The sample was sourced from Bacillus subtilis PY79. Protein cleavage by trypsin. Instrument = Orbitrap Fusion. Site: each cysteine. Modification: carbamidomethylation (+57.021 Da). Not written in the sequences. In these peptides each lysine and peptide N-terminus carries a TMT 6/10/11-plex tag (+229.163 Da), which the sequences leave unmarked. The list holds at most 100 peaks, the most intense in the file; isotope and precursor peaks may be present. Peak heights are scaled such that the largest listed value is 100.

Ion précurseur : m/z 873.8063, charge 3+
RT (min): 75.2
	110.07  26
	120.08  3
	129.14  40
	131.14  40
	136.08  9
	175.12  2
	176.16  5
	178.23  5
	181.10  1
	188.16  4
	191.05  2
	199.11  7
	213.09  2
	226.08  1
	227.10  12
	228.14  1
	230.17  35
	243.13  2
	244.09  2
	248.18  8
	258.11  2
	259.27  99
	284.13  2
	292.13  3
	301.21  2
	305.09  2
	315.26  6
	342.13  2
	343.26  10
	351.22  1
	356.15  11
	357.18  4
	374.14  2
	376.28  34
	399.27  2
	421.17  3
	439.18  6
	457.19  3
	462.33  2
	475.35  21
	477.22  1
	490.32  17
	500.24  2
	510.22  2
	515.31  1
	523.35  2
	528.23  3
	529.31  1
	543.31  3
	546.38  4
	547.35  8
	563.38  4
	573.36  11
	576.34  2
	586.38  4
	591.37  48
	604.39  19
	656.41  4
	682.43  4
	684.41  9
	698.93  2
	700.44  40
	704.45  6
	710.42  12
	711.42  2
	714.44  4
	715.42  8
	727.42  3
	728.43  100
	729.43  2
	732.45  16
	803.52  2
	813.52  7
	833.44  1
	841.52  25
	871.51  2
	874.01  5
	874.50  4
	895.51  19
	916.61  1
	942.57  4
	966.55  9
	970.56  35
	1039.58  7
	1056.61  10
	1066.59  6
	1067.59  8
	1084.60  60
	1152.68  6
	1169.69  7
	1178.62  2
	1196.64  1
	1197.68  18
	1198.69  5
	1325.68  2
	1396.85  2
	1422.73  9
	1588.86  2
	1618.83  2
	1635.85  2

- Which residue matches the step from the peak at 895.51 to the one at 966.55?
  Gap of 71.04 observed, consistent with residue mass 71.04 for alanine (A).

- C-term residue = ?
  Lysine, i.e. K.

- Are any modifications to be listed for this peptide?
  No reportable modification.

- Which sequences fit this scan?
  IFTHIENLPEETAYQEVK
Chance of being right: 0.99
Close rivals: nothing close

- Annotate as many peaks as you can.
  728.43 = b4; 1084.60 = b7; 591.37 = b3; 700.44 = a4; 131.14 = tag reporter; 129.14 = tag reporter; 970.56 = b6; 230.17 = cleaved tag; 376.28 = y1; 110.07 = imm. H; 841.52 = b5; 475.35 = y2; 604.39 = y3; 895.51 = y5; 490.32 = b2; 732.45 = y4; 227.10 = int(PE); 710.42 = b4-H2O; 573.36 = b3-H2O; 356.15 = int(PEE); 343.26 = b1; 1056.61 = a7; 966.55 = y6; 136.08 = imm. Y; 1422.73 = y10; 715.42 = y4-NH3; 1067.59 = y7; 813.52 = a5; 199.11 = int(PE-CO); 315.26 = a1; 1066.59 = b7-H2O; 563.38 = a3; 942.57 = a6; 357.18 = int(IEN); 714.44 = y4-H2O; 586.38 = y3-H2O; 120.08 = imm. F; 457.19 = int(PEET); 528.23 = int(PEETA); 292.13 = int(YQ); 421.17 = int(YQE); 244.09 = int(EN); 243.13 = int(IE); 729.43 = b4+i; 711.42 = b4-H2O+i; 258.11 = int(QE); 462.33 = a2; 1325.68 = y9; 1635.85 = b12-H2O; 1178.62 = y8-H2O; 228.14 = int(NL); 226.08 = int(EN-H2O); 1196.64 = y8